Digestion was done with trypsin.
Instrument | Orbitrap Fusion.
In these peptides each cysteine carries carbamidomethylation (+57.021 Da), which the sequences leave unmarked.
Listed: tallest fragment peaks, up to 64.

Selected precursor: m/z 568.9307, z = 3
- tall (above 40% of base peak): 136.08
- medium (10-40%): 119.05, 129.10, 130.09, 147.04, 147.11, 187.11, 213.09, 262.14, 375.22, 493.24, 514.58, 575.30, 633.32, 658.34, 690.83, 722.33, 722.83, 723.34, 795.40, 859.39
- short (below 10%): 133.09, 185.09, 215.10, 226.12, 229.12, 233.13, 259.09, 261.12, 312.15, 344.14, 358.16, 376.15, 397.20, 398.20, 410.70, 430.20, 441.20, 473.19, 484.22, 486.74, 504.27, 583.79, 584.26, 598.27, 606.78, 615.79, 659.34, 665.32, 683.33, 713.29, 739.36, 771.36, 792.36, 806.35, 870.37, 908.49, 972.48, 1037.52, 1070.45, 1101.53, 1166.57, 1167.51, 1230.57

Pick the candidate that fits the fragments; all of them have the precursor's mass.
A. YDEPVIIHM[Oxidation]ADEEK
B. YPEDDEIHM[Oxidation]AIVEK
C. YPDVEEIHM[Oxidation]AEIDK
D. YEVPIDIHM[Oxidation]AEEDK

Answer: C, YPDVEEIHM[Oxidation]AEIDK. b and y ions that find a matching peak: 3 for A, 5 for B, 18 for C and 4 for D.

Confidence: 0.99
Peak labels: 129.10 -> y1-H2O, 130.09 -> y1-NH3, 136.08 -> Y immonium, 147.11 -> y1, 185.09 -> internal PD-CO, 187.11 -> internal DV-CO, 213.09 -> internal PD, 215.10 -> internal DV, 229.12 -> internal VE, 233.13 -> a2, 259.09 -> internal EE, 261.12 -> b2, 262.14 -> y2, 312.15 -> internal PDV, 344.14 -> internal DVE, 358.16 -> internal VEE, 375.22 -> y3, 376.15 -> b3, 398.20 -> y7-CH4SO(2+), 430.20 -> y7(2+), 441.20 -> internal PDVE, 473.19 -> internal DVEE, 486.74 -> y8(2+), 504.27 -> y4, 514.58 -> y13(3+), 575.30 -> y5, 583.79 -> y10-CH4SO(2+), 606.78 -> y10-H2O(2+), 615.79 -> y10(2+), 633.32 -> y11-CH4SO(2+), 658.34 -> y6-CH4SO, 665.32 -> y11(2+), 683.33 -> internal PDVEEI, 690.83 -> y12-CH4SO(2+), 722.33 -> y6, 722.83 -> y12(2+), 723.34 -> y12(2+) isotope, 739.36 -> y13-CH4SO(2+), 771.36 -> y13(2+), 795.40 -> y7-CH4SO, 859.39 -> y7, 908.49 -> y8-CH4SO, 972.48 -> y8, 1037.52 -> y9-CH4SO, 1101.53 -> y9, 1166.57 -> y10-CH4SO, 1230.57 -> y10